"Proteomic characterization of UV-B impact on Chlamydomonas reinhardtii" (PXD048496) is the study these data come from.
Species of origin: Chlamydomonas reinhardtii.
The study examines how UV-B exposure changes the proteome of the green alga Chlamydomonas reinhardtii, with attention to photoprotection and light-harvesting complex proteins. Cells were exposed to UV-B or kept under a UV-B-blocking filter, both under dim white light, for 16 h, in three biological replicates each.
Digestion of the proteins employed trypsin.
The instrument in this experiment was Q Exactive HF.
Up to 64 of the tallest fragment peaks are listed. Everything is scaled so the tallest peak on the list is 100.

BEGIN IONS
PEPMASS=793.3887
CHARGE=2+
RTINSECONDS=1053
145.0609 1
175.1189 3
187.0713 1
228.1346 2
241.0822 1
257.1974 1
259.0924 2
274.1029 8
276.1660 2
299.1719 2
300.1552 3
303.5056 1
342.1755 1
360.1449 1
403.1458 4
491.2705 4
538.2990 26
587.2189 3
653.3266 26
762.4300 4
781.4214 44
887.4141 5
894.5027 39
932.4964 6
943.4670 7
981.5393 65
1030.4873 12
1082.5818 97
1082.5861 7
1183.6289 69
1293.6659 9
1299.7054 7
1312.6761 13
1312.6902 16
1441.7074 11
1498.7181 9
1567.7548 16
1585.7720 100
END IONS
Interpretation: SGEETTSLKDYVTR - secure
Molecular formula: C66H108N18O27; Theoretical neutral mass: 1584.7631 Da; Mass error: -0.2 ppm; Cleavages seen: 11 of 13; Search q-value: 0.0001; Source protein: Histidine kinase/HSP90-like ATPase domain-containing protein (CHLRE_09g386750v5, A8J1U1); Position in protein: 443-456; Species: Chlamydomonas reinhardtii
Peak identities: 145.0609 b2, 175.1189 y1, 187.0713 internal-GE, 241.0822 internal-EE-H2O, 259.0924 internal-EE, 274.1029 b3, 276.1660 y2, 403.1458 b4, 491.2705 y8^2+, 538.2990 y4, 653.3266 y5, 781.4214 y6, 894.5027 y7, 981.5393 y8, 1082.5861 y9, 1183.6289 y10, 1312.6761 y11, 1441.7074 y12, 1585.7720 parent